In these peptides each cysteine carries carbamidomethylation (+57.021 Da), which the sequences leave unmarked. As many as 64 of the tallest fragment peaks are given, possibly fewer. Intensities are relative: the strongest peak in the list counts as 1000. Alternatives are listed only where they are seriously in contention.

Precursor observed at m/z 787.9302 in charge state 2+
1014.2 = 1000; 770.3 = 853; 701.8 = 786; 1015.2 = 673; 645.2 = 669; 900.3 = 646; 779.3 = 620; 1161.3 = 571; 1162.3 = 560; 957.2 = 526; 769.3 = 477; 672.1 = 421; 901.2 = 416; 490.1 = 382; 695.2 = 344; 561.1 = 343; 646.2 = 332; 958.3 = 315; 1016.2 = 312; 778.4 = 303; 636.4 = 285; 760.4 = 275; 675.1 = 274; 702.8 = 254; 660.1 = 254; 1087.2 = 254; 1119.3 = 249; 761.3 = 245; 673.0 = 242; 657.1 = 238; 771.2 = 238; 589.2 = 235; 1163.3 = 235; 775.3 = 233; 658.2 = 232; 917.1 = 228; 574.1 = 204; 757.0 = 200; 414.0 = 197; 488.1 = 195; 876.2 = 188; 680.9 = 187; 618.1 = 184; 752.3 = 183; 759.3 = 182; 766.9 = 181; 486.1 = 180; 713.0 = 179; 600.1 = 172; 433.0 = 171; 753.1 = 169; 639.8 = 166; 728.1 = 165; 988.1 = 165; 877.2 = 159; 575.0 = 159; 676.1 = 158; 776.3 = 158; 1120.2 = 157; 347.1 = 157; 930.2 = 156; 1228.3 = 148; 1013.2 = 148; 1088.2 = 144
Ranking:
* TALQFGGPSAANLTVK, probability 99%
PTMs: none | Molecular formula: C70H115N19O22 | Precursor mass error: -0.4 ppm | Matched intensity: 42% | Bonds covered: 8 of 15 | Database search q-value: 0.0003
Explained peaks: 347.1 [y3] | 414.0 [b4] | 561.1 [b5] | 574.1 [y5] | 600.1 [b6-H2O] | 618.1 [b6] | 645.2 [y6] | 646.2 [y6 isotope] | 657.1 [b7-H2O] | 675.1 [b7] | 676.1 [b7 isotope] | 701.8 [y14++] | 900.3 [y9] | 901.2 [y9 isotope] | 930.2 [b10] | 957.2 [y10] | 958.3 [y10 isotope] | 1014.2 [y11] | 1015.2 [y11 isotope] | 1161.3 [y12] | 1228.3 [b13]

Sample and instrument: Enzyme: trypsin. The peptide ions were fragmented by CID. Low-resolution MS/MS; allow 0.5 m/z on fragment masses.